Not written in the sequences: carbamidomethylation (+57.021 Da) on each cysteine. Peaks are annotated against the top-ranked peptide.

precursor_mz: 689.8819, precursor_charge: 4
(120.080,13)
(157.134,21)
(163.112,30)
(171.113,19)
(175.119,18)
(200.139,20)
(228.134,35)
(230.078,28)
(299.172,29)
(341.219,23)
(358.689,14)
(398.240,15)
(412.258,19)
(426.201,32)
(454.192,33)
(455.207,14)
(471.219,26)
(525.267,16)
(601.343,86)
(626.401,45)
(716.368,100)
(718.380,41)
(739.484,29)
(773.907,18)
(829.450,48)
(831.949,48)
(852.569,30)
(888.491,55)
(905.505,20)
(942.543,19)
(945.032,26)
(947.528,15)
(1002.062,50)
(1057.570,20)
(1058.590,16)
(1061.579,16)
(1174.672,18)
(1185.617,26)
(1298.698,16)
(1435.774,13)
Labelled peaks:
716.368,y7
601.343,y6
888.491,y16 2+
1002.062,y18 2+
831.949,y15 2+
829.450,y8
718.380,y13 2+
228.134,internal NL
454.192,b5-NH3
299.172,internal AIN
230.078,internal DN
471.219,b5
1185.617,y11
945.032,y17 2+
341.219,internal INL
1057.570,y10
200.139,internal NL-CO
942.543,y9
171.113,internal VA
412.258,internal AINL
773.907,y14-NH3 2+
175.119,y1
1058.590,y19 2+
1298.698,y12
398.240,internal NLVA
358.689,y7 2+
1435.774,y13
Best candidate: GADNLVAINLIVQHIQDILN[Deamidated]GGPSKR
Est. probability: 0.99
Theoretical neutral mass: 2755.4981 Da; Mass error: +0.2 ppm; Cleavages seen: 15 of 25; Protein: Uridine-cytidine kinase 2 (UCK2, Q9BZX2); Precursor neutral mass: 2755.498 Da; Order taken from the database: G1-L5, V6-A7, V12-Q13, G21-K25

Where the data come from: This one is from Homo sapiens. Cleaved with trypsin. Fragmentation was carried out by HCD, with Orbitrap Fusion as the instrument.